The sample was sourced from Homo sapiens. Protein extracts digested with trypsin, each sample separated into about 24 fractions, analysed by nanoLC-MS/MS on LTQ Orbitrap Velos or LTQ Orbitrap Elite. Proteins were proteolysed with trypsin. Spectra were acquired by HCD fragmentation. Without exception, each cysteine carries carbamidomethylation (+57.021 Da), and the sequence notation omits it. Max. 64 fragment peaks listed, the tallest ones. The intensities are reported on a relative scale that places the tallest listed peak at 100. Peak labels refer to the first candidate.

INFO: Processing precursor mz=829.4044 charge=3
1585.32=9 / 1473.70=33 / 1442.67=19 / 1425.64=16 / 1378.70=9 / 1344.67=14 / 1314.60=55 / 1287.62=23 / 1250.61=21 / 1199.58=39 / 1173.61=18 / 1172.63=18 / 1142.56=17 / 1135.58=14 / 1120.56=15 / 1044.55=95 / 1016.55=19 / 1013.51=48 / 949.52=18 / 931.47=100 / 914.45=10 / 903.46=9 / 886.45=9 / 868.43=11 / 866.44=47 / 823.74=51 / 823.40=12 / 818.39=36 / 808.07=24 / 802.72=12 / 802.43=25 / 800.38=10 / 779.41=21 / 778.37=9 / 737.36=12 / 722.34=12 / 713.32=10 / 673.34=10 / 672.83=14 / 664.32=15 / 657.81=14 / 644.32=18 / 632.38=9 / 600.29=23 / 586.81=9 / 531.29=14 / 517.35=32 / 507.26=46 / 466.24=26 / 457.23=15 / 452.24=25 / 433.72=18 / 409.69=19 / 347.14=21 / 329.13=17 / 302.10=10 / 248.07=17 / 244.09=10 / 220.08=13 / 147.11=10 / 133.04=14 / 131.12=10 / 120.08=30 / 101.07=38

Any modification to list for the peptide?
Yes, report oxidation on M16.

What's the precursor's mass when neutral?
Result 2485.191 Da; calc: (m/z − 1.00728) × 3.

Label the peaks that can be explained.
b8 931.47, b9 1044.55, y11 1314.60, y8 1013.51, y7 866.44, y8^2 507.26, y10 1199.58, immonium Q 101.07, b7 818.39, b13 1473.70, y4 517.35, immonium F 120.08, b8^2 466.24, parent-CH4SO^3 808.07, b11 1287.62, y10^2 600.29, b3 347.14, y6 779.41, a9 1016.55, y12 1442.67, b7^2 409.69, b11^2 644.32, y7^2 433.72, b2 248.07, b3-H2O 329.13, y9 1142.56, y12-NH3 1425.64, b12-NH3^2 664.32, b8-H2O^2 457.23, a1 133.04, y11^2 657.81, y10-CH4SO 1135.58, b12^2 672.83, a2 220.08, b13^2 737.36, parent-H2O^3 823.40, b8-NH3 914.45, y1 147.11, int. DGE 302.10, y12-NH3^2 713.32, int. QD 244.09, y13^2 778.37, y5 632.38, a8 903.46, b10^2 586.81

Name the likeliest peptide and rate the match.
1. CSVIRDSLLQDGEFSM(ox)DLRTK (near certain)

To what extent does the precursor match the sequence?
A theoretical m/z of 829.4053 puts the error at -1.1 ppm.